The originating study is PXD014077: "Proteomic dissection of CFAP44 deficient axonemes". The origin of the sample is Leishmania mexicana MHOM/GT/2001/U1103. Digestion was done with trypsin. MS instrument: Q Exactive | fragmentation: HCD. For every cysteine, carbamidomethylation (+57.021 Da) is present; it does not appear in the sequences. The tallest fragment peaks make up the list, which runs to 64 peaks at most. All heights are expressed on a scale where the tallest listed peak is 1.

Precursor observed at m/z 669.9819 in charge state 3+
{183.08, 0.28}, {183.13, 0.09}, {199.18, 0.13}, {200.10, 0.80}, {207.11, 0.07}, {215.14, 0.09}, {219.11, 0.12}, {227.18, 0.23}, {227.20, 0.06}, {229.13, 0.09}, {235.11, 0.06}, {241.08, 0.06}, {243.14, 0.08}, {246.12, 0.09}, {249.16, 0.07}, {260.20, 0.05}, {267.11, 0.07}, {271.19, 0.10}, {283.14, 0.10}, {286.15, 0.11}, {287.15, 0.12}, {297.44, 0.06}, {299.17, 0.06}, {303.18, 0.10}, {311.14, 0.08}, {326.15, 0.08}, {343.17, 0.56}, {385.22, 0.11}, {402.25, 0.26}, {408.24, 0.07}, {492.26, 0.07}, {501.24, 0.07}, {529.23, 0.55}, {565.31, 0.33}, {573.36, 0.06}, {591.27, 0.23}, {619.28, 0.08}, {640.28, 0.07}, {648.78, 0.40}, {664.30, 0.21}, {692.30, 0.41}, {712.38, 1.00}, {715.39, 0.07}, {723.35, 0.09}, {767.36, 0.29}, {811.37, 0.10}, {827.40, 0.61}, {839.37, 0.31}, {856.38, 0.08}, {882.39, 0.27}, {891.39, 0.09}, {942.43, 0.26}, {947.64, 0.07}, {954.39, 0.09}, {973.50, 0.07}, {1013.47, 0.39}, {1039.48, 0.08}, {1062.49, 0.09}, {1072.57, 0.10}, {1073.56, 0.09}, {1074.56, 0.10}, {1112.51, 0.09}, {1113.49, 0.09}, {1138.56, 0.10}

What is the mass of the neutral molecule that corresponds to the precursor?
Multiplying (m/z − 1.00728) by 3 gives a neutral mass of 2006.924 Da.

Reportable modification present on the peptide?
Negative.

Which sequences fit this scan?
RADGEYFRADDFYVGAR
Estimated probability: 99%

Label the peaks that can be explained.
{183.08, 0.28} [n/a], {183.13, 0.09} [n/a], {199.18, 0.13} [n/a], {200.10, 0.80} [n/a], {207.11, 0.07} [n/a], {215.14, 0.09} [n/a], {219.11, 0.12} [n/a], {227.18, 0.23} [n/a], {227.20, 0.06} [n/a], {229.13, 0.09} [y(2)-NH3], {235.11, 0.06} [n/a], {241.08, 0.06} [n/a], {243.14, 0.08} [n/a], {246.12, 0.09} [n/a], {249.16, 0.07} [n/a], {260.20, 0.05} [n/a], {267.11, 0.07} [n/a], {271.19, 0.10} [n/a], {283.14, 0.10} [internal YF-CO], {286.15, 0.11} [y(3)-NH3], {287.15, 0.12} [n/a], {297.44, 0.06} [n/a], {299.17, 0.06} [n/a], {303.18, 0.10} [y(3)], {311.14, 0.08} [internal YF], {326.15, 0.08} [b(3)-NH3], {343.17, 0.56} [b(3)], {385.22, 0.11} [y(4)-NH3], {402.25, 0.26} [y(4)], {408.24, 0.07} [n/a], {492.26, 0.07} [n/a], {501.24, 0.07} [a(5)], {529.23, 0.55} [b(5)], {565.31, 0.33} [y(5)], {573.36, 0.06} [n/a], {591.27, 0.23} [b(10) 2+], {619.28, 0.08} [n/a], {640.28, 0.07} [n/a], {648.78, 0.40} [b(11) 2+], {664.30, 0.21} [precursor-NH3 3+], {692.30, 0.41} [b(6)], {712.38, 1.00} [y(6)], {715.39, 0.07} [n/a], {723.35, 0.09} [n/a], {767.36, 0.29} [n/a], {811.37, 0.10} [a(7)], {827.40, 0.61} [y(7)], {839.37, 0.31} [b(7)], {856.38, 0.08} [n/a], {882.39, 0.27} [y(15)-NH3 2+], {891.39, 0.09} [n/a], {942.43, 0.26} [y(8)], {947.64, 0.07} [n/a], {954.39, 0.09} [n/a], {973.50, 0.07} [n/a], {1013.47, 0.39} [y(9)], {1039.48, 0.08} [n/a], {1062.49, 0.09} [n/a], {1072.57, 0.10} [n/a], {1073.56, 0.09} [n/a], {1074.56, 0.10} [n/a], {1112.51, 0.09} [n/a], {1113.49, 0.09} [n/a], {1138.56, 0.10} [n/a]

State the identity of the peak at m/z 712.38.
Ion: y(6). m/z: 712.38. Corresponds to the last 6 residues (FYVGAR), charge 1+.

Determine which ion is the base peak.
The signal at m/z 712.38 corresponds to y(6), namely the last 6 residues (FYVGAR), charge 1+.